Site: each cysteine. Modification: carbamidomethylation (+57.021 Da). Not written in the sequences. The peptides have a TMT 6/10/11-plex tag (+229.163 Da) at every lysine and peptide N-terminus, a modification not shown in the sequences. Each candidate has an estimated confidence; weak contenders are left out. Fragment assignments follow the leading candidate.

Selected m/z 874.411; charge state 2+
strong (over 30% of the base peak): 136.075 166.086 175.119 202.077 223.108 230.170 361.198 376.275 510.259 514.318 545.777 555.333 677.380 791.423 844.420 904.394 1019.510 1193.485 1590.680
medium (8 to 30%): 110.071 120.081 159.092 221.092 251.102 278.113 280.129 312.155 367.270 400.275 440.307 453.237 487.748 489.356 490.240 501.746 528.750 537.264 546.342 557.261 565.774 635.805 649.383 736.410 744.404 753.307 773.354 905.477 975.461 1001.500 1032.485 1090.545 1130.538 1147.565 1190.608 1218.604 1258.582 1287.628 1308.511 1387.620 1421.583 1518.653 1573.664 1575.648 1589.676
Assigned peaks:
- 175.119: y1
- 361.198: y2
- 490.240: y3
- 773.354: y6
- 904.394: y7
- 1193.485: y10
- 1308.511: y11
- 1421.583: y12
- 440.307: b2
- 555.333: b3
- 844.420: b6
- 975.461: b7
- 1032.485: b8
- 1258.582: b10
- 1387.620: b11
- 159.092: imm W
- 230.170: cleaved tag
Peptide matches:
1. PLDSSDMGPEEWR - very strong, 99%
Mods: only the fixed ones
Molecular formula: C72[13C]4H115N18[15N]O26S
Theoretical neutral mass: 1746.8086 Da
Cleavages seen: 9 of 12
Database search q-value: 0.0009
Neutral mass: 1746.807 Da

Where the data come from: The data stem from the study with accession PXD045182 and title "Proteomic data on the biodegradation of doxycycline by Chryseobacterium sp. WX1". Species of origin: Chryseobacterium sp. P567. Sample details: strain: WX1; material: cells; time: 24 h; medium: doxycycline degradation medium. Protein cleavage by trypsin. Tandem mass spectra were obtained on Orbitrap Exploris 480 by means of HCD fragmentation.